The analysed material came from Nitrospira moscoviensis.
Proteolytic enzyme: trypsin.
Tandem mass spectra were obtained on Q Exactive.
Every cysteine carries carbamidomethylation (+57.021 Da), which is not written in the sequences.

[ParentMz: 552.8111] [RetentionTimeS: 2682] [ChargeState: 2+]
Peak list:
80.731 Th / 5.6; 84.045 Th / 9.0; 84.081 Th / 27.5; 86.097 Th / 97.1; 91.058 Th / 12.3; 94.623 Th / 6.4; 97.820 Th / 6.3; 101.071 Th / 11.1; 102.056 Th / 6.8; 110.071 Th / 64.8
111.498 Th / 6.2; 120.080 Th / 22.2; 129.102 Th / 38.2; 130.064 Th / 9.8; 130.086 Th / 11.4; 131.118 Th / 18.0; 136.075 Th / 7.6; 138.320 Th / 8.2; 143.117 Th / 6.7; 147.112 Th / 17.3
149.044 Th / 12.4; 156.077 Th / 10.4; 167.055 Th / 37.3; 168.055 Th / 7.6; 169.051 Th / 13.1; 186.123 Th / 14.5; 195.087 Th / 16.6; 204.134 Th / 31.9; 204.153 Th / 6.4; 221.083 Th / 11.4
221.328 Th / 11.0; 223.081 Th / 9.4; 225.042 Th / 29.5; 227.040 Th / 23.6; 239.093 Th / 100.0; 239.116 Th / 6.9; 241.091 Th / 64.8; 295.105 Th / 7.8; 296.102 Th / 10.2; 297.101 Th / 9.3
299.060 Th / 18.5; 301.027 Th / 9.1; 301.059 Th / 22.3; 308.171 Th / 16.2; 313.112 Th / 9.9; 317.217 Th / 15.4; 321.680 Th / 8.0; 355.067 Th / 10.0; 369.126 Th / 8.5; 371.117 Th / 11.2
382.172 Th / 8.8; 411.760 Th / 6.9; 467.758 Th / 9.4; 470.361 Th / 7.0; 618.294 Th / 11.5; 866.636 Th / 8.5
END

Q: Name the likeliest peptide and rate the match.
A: LGHFYAVLGK
Reliability: confident

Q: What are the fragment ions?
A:
y1: 147.112
y2: 204.134
y3: 317.217
y8^2+: 467.758
b3: 308.171
y1-18: 129.102
y1-17: 130.086
y2-18: 186.123
a2: 143.117
internal FYA: 382.172
imm. K-17: 84.081
imm. L/I: 86.097
imm. H: 110.071
imm. F: 120.080
imm. Y: 136.075